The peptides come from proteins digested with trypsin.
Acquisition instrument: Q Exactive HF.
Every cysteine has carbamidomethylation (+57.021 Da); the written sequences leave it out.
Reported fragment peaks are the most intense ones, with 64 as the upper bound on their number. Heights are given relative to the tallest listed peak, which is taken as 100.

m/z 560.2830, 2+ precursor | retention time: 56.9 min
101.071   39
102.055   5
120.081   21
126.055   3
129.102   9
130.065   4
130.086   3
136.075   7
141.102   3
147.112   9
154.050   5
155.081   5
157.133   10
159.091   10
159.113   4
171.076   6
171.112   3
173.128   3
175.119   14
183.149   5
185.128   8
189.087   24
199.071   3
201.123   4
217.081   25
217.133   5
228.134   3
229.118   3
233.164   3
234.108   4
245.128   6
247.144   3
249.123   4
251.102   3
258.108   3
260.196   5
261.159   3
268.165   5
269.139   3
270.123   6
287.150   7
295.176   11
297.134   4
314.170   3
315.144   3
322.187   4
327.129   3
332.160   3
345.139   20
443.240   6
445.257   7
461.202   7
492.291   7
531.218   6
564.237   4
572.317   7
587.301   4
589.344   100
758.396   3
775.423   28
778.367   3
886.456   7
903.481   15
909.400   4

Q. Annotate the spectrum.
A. 101.07 is imm(Q), 102.06 is imm(E), 120.08 is imm(F), 155.08 is internal PG, 159.09 is imm(W), 171.11 is internal GI, 175.12 is y1, 189.09 is a2, 199.07 is b2-H2O, 217.08 is b2, 233.16 is internal IF-CO, 258.11 is internal EQ, 261.16 is internal IF, 268.17 is internal PGI, 287.15 is internal QW-CO, 295.18 is y5(2+), 315.14 is internal QW, 322.19 is y2, 327.13 is b3-H2O, 345.14 is b3, 492.29 is y4, 531.22 is b4, 572.32 is y5-NH3, 589.34 is y5, 758.40 is y6-NH3, 775.42 is y6, 886.46 is y7-NH3, 903.48 is y7

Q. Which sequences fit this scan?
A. SEQWPGIFR - 0.99